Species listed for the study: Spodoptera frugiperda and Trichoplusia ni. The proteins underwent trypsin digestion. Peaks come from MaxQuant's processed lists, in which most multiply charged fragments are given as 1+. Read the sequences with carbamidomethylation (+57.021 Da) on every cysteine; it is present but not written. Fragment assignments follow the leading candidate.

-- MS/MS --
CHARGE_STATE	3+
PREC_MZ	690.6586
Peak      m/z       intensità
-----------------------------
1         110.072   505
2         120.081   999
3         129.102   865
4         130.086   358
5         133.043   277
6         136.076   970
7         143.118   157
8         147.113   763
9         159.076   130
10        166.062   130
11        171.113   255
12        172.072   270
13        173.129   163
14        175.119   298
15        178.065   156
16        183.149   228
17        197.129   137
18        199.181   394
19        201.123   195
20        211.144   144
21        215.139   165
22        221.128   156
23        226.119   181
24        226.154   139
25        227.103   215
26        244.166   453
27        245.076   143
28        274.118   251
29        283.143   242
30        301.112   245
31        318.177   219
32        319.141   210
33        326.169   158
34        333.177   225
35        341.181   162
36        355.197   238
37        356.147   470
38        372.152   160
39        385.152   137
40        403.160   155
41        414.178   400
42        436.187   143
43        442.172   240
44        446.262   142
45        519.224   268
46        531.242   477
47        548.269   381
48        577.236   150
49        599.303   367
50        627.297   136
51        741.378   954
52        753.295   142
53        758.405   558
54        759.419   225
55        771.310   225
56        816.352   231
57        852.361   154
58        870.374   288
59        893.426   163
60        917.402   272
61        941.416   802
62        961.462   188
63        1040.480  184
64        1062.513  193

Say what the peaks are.
147.113,y1
244.166,y2
599.303,y5
816.352,y7
917.402,y8
771.310,b7
870.374,b8
941.416,b9
1040.480,b10
129.102,y1-H2O
130.086,y1-NH3
226.154,y2-H2O
355.197,y3-H2O
753.295,b7-H2O
852.361,b8-H2O
133.043,a1
356.147,internal-PEE
110.072,H immonium

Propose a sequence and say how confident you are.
{"CGLHSDTVAVLTGCPEEPK": "99%"}

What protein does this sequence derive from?
L-2-hydroxyglutarate dehydrogenase, mitochondrial (SFRICE_008717, A0A2H1VZC4, Spodoptera frugiperda), residues 266 to 284 (shared; other genes: 2).

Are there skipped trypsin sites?
No missed cleavages.